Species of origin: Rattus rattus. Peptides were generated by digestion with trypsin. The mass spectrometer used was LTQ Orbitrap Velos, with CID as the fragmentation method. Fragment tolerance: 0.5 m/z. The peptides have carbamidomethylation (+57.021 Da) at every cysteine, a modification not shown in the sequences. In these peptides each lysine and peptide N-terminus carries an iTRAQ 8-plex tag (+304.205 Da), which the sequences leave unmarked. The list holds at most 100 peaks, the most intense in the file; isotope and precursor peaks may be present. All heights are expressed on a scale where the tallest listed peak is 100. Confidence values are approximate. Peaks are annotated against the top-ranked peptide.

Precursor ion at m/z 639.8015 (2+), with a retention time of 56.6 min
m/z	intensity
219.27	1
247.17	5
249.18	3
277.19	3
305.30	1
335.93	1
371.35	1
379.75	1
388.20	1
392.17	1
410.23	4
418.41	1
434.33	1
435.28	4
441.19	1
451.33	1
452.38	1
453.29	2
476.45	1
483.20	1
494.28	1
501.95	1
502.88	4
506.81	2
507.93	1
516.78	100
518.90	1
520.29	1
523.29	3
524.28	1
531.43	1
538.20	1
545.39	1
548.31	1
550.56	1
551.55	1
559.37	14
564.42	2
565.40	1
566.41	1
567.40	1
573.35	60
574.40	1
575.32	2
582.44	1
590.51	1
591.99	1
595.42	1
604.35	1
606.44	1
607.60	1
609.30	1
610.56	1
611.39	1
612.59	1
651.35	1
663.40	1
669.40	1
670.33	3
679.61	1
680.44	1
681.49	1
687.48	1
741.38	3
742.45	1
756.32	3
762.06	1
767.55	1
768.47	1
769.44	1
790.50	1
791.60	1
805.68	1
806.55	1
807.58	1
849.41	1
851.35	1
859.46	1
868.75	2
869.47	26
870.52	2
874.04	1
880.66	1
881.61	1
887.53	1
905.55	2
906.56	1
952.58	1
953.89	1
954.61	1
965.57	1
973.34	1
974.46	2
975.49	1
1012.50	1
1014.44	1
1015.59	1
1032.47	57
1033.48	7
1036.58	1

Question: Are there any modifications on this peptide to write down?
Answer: Reportable modification: yes; dioxidation on W1 and oxidation on M2.

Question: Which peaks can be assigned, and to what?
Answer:
- 247.17: y2
- 410.23: y3
- 523.29: b1
- 524.28: b1 M+1
- 670.33: b2
- 741.38: b3
- 742.45: b3 M+1
- 756.32: y6
- 869.47: b4
- 870.52: b4 M+1
- 1032.47: b5
- 1033.48: b5 M+1

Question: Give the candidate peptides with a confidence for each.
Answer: W[Dioxidation]M[Oxidation]AQYID
Posterior probability: 90%